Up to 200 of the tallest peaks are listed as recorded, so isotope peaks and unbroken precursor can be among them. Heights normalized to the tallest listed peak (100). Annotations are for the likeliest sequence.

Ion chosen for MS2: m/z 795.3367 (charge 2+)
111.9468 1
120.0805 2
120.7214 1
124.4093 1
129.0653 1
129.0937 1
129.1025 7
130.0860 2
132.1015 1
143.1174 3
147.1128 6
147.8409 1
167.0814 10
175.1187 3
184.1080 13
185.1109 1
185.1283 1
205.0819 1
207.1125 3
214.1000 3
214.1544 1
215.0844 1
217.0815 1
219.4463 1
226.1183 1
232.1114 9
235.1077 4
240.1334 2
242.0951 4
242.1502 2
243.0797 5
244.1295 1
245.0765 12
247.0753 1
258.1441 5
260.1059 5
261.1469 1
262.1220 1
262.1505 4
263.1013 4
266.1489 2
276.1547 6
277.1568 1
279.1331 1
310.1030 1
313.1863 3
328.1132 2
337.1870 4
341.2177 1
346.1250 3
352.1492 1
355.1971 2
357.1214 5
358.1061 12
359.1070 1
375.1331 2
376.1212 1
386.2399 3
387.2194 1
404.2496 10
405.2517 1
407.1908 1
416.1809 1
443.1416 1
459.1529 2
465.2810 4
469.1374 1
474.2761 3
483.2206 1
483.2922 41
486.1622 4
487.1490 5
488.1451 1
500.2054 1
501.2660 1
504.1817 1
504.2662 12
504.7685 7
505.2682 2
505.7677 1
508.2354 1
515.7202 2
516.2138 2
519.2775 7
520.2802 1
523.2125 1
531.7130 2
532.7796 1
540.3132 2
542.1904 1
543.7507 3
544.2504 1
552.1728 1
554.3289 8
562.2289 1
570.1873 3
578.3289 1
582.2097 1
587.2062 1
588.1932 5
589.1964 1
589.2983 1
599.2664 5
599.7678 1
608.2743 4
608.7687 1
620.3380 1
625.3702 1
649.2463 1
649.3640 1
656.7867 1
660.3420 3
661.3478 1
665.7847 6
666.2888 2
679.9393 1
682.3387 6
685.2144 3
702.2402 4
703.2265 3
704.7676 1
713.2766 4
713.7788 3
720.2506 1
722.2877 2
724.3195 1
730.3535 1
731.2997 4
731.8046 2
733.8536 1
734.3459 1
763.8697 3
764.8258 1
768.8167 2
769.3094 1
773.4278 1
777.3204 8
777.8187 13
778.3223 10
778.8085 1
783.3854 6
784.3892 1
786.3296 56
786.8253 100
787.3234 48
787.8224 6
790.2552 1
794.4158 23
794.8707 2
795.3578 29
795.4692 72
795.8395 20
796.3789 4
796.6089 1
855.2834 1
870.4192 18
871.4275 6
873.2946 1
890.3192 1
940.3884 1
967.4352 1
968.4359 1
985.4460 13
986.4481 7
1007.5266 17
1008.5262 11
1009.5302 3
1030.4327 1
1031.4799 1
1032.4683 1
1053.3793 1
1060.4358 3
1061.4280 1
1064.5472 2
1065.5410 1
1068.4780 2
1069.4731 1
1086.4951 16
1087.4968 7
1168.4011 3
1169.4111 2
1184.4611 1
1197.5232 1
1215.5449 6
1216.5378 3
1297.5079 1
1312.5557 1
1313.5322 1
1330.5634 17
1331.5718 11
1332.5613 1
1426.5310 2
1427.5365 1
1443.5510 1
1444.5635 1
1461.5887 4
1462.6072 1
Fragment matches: 129.1025 y1-H2O, 130.0860 y1-NH3, 147.1128 y1, 217.0815 int TD, 232.1114 a2, 242.0951 b2-H2O, 243.0797 b2-NH3, 244.1295 int DK, 245.0765 int DE, 247.0753 int MD, 258.1441 y2-H2O, 260.1059 b2, 276.1547 y2, 277.1568 y2 13C, 328.1132 int DET-H2O, 346.1250 int DET, 352.1492 int STY, 357.1214 b3-H2O, 358.1061 b3-NH3, 359.1070 b3-NH3 13C, 375.1331 b3, 386.2399 y3-H2O, 387.2194 y3-NH3, 404.2496 y3, 405.2517 y3 13C, 407.1908 int YDK, 486.1622 b4-H2O, 487.1490 b4-NH3, 501.2660 y4-H2O, 519.2775 y4, 520.2802 y4 13C, 543.7507 y9²⁺, 544.2504 y9²⁺ 13C, 588.1932 b5-NH3, 589.1964 b5-NH3 13C, 599.2664 y10-H2O²⁺, 599.7678 y10-H2O²⁺ 13C, 608.2743 y10²⁺, 649.2463 b11-NH3²⁺, 656.7867 y11-H2O²⁺, 665.7847 y11²⁺, 666.2888 y11²⁺ 13C, 682.3387 y5, 702.2402 b6-H2O, 703.2265 b6-NH3, 713.2766 b12-H2O²⁺, 713.7788 b12-H2O²⁺ 13C, 720.2506 b6, 722.2877 b12²⁺, 731.2997 y12²⁺, 731.8046 y12²⁺ 13C, 783.3854 y6, 784.3892 y6 13C, 786.3296 precursor-H2O²⁺, 786.8253 precursor-NH3²⁺, 787.3234 precursor-NH3²⁺ 13C, 787.8224 precursor-NH3²⁺ 13C2, 790.2552 b7-NH3, 870.4192 y7, 871.4275 y7 13C, 890.3192 b8-H2O, 967.4352 y8-H2O, 968.4359 y8-H2O 13C, 985.4460 y8, 986.4481 y8 13C, 1053.3793 b9-H2O, 1068.4780 y9-H2O, 1069.4731 y9-H2O 13C, 1086.4951 y9, 1087.4968 y9 13C, 1168.4011 b10-H2O, 1169.4111 b10-H2O 13C, 1197.5232 y10-H2O, 1215.5449 y10, 1216.5378 y10 13C, 1312.5557 y11-H2O, 1313.5322 y11-NH3, 1330.5634 y11, 1331.5718 y11 13C, 1426.5310 b12-NH3, 1427.5365 b12-NH3 13C, 1443.5510 b12, 1444.5635 b12 13C
Putative peptide: QMDETDSTYDKEK
Probability correct: 99%
Lower-ranked matches: none close
PTMs: none; Calculated mass: 1588.6563 Da; Mass error: +1.6 ppm; Share of listed intensity explained: 54%; Bond coverage: 12 of 12; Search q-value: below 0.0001; Precursor neutral mass: 1588.659 Da; Residues whose order the peaks leave open: none

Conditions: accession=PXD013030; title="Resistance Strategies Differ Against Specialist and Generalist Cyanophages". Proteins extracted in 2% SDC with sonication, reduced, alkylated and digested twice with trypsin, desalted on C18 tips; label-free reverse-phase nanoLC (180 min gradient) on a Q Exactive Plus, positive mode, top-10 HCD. Conditions of this sample: organism: Synechococcus; treatment: cyanophage infection. Protease used: trypsin. MS2 fragmentation method: HCD.